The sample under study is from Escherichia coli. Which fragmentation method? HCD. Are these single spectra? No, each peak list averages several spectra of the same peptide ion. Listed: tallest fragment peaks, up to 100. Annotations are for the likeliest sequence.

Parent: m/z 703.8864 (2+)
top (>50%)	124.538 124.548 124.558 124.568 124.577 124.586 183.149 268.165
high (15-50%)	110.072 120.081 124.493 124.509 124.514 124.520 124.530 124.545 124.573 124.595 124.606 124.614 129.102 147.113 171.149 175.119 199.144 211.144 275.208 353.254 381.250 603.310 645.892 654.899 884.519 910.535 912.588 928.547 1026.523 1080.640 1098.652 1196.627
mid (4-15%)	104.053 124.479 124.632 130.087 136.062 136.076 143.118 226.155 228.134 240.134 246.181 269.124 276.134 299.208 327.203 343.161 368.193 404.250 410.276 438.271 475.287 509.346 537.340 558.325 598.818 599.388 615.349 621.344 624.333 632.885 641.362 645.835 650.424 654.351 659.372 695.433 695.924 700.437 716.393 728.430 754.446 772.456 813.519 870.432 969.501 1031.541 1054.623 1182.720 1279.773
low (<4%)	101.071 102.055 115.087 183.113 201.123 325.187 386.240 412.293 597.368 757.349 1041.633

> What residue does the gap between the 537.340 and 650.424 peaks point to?
A difference of 113.084 is observed; it matches leucine or isoleucine (L/I), residue mass 113.084.

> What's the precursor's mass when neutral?
Evaluating 2 × (m/z − 1.00728) gives 1405.758 Da.

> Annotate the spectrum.
y(1): 147.113
y(2): 275.208
y(3): 404.250
y(4): 475.287
y(6): 757.349
y(7): 870.432
y(8): 969.501
y(9): 1026.523
y(11): 1196.627
y(11)^2: 598.818
b(2): 211.144
b(3): 268.165
b(4): 381.250
b(5): 438.271
b(6): 537.340
b(7): 650.424
y(1)-H2O: 129.102
y(1)-NH3: 130.087
y(3)-H2O: 386.240
y(5)-H3PO4: 558.325
y(6)-H3PO4: 659.372
y(7)-H3PO4: 772.456
y(9)-H3PO4: 928.547
y(10)-H3PO4: 1041.633
y(11)-H3PO4: 1098.652
a(2): 183.149
a(4): 353.254
a(5): 410.276
a(6): 509.346
parent-H3PO4^2: 654.899
int(GIG): 228.134
int(GIGV): 327.203
E immonium: 102.055

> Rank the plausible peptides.
PLGIGVLTT[+79.9663]AEKK (confidence 0.85); else PLGIGVLT[+79.9663]TAEKK (confidence 0.10)

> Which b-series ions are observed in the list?
b2, b3, b4, b5, b6 and b7.

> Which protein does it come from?
Selenide, water dikinase (selD, P16456), residues 179 to 191.

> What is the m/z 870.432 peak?
m/z 870.432 represents y(7), namely the last 7 residues (LTTAEKK), charge 1+.

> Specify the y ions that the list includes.
y1, y2, y3, y4, y6, y7, y8, y9 and y11.